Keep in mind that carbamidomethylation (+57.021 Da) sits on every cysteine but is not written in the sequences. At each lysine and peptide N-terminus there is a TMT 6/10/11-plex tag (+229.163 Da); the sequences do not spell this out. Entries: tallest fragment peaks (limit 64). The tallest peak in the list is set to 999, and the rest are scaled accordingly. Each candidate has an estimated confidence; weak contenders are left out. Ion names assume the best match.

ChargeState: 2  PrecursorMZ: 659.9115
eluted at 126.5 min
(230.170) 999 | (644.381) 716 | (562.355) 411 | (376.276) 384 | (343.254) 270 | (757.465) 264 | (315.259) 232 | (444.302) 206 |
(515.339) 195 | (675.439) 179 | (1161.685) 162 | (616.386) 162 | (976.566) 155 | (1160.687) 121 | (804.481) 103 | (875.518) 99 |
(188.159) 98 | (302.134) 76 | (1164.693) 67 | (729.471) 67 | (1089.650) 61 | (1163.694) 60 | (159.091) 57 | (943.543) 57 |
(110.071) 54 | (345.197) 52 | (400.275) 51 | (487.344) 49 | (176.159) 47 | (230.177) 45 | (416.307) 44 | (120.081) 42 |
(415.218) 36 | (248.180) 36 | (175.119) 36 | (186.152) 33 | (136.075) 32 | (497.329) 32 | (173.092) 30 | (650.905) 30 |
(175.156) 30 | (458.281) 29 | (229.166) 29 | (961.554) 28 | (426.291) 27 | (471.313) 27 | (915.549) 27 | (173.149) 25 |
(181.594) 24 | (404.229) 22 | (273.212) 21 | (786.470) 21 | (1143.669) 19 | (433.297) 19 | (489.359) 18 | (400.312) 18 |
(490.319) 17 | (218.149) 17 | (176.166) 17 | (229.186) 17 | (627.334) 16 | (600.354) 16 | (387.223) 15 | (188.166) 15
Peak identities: 376.276 [y1 +K] | 562.355 [y2 +W] | 675.439 [y3 +I] | 804.481 [y4 +E] | 875.518 [y5 +A] | 976.566 [y6 +T] | 343.254 [b1 +L] | 444.302 [b2 +T] | 515.339 [b3 +A] | 644.381 [b4 +E] | 757.465 [b5 +I] | 943.543 [b6 +W] | 786.470 [y4-H2O] | 426.291 [b2-H2O] | 497.329 [b3-H2O] | 315.259 [a1] | 416.307 [a2] | 487.344 [a3] | 616.386 [a4] | 729.471 [a5] | 915.549 [a6] | 650.905 [parent-H2O^2+] | 173.092 [int TA] | 302.134 [int TAE] | 415.218 [int TAEI] | 159.091 [immonium W] | 230.170 [whole tag]
Sequences that fit:
1. LTAEIWK (confident, 99%)
Modifications: only the fixed ones; Chemical formula: C57[13C]8H105N11[15N]2O15; Mass error: +1.7 ppm; Intensity explained: 77%; Cleavages seen: 6 of 6; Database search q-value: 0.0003; Species: Sus scrofa; Measured neutral mass: 1317.808 Da

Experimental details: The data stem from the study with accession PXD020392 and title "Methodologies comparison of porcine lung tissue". The biological source of the sample is Sus scrofa domesticus. Lung proteins extracted by boiling in SDS/NP-40 lysis buffer, BCA and in-gel quantitation, TMT 11-plex labelling, peptide fractionation, Orbitrap LC-MS with MS2, SPS-MS3 or RTS-MS3 acquisition. Recorded for this sample: material: lung tissue; tmt mix: control and hydrogen sulfide inhalation lung samples; fraction: fraction 4. Proteolytic enzyme: trypsin. Data were collected with HCD fragmentation on Orbitrap Fusion Lumos.